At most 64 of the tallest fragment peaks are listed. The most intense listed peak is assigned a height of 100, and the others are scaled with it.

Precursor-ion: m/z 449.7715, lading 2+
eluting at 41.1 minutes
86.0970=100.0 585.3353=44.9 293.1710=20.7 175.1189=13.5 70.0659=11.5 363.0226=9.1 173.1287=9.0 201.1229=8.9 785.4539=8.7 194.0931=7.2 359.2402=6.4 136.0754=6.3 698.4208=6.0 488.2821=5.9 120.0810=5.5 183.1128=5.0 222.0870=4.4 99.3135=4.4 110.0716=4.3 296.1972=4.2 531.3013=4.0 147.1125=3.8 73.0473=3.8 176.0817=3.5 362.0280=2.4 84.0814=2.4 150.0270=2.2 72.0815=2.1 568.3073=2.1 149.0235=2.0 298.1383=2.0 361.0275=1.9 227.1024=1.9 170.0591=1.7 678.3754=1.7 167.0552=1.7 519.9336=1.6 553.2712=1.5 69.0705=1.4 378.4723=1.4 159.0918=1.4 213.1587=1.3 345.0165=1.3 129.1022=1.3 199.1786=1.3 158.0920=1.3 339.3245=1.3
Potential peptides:
* ISLPEALR 99%
Modified residues: none
Formula: C40H71N11O12
Error: +0.1 ppm
Explained intensity: 74%
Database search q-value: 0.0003
Protein: F-actin capping regulator BSP1 (BSP1, Q06604)
Organism: Saccharomyces cerevisiae
Ion assignments: 70.0659 [Imm-P], 86.0970 [Imm-L/I], 158.0920 [y1-NH3], 173.1287 [a2], 175.1189 [y1], 183.1128 [b2-H2O], 201.1229 [b2], 227.1024 [int PE], 293.1710 [y5++], 296.1972 [b3-H2O], 298.1383 [int PEA], 359.2402 [y3], 488.2821 [y4], 568.3073 [y5-NH3], 585.3353 [y5], 698.4208 [y6], 785.4539 [y7]

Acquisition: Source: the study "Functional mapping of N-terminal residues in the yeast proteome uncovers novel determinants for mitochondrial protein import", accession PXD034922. This sample is of Saccharomyces cerevisiae origin. The study tests whether N-terminal acetyltransferases NatA, NatB and NatC bind translating ribosomes that make specific sets of proteins, especially mitochondrial precursors for NatC. Protein A-tagged catalytic subunits (Ard1p, Nat3p, Mak3p) were immunoprecipitated by selective translating ribosome affinity purification, with an untagged strain as control. Co-purified proteins were identified by label-free LC-MS/MS in two independent experiments. The sample: strain: BY4741; material: cells; genotype: ARD1-protein A tagged; treatment: bait Ard1p (NatA); extract: IgG affinity purification of translating ribosomes (sel-TRAP). The digestion used trypsin. Recorded with HCD fragmentation (instrument: Q Exactive).